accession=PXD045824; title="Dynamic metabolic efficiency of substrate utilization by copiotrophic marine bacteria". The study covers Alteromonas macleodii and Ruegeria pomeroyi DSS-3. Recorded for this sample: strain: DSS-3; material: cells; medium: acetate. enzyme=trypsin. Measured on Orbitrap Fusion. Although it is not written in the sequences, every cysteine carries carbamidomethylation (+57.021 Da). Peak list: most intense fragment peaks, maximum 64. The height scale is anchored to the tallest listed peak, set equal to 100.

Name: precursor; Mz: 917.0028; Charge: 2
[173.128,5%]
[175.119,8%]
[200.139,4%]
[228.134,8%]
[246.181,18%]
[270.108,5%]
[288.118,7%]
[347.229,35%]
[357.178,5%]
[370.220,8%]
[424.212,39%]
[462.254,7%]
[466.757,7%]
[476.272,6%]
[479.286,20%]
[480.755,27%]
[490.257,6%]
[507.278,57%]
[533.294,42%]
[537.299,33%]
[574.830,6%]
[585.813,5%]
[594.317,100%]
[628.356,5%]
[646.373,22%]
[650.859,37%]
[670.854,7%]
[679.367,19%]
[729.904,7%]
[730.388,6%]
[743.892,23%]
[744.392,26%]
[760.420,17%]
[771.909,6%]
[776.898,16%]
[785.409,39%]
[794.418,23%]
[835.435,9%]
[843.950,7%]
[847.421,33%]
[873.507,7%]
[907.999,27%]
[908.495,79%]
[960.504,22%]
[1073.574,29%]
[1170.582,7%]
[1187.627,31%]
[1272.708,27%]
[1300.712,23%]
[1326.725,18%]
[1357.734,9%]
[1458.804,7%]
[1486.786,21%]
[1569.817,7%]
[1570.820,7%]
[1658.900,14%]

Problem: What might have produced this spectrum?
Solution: RVNHPNEILNIGETVK (confident, 99%)

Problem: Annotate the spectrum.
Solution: 200.139 int LN-CO; 228.134 int LN; 246.181 y2; 270.108 int GET-H2O; 288.118 int GET; 347.229 y3; 357.178 int NEI; 370.220 b3; 476.272 y4; 479.286 a4; 480.755 b8++; 490.257 b4-NH3; 507.278 b4; 533.294 y5; 537.299 b9++; 594.317 b10++; 646.373 y6; 650.859 b11++; 670.854 b12-NH3++; 679.367 b12++; 743.892 b13++; 744.392 b13++ 13C; 760.420 y7; 785.409 b14-H2O++; 794.418 b14++; 835.435 b15-NH3++; 843.950 b15++; 847.421 b7; 873.507 y8; 907.999 precursor-H2O++; 908.495 precursor-NH3++; 960.504 b8; 1073.574 b9; 1187.627 b10; 1300.712 b11; 1326.725 y12; 1357.734 b12; 1486.786 b13; 1569.817 b14-H2O; 1570.820 b14-H2O 13C; 1658.900 y15-H2O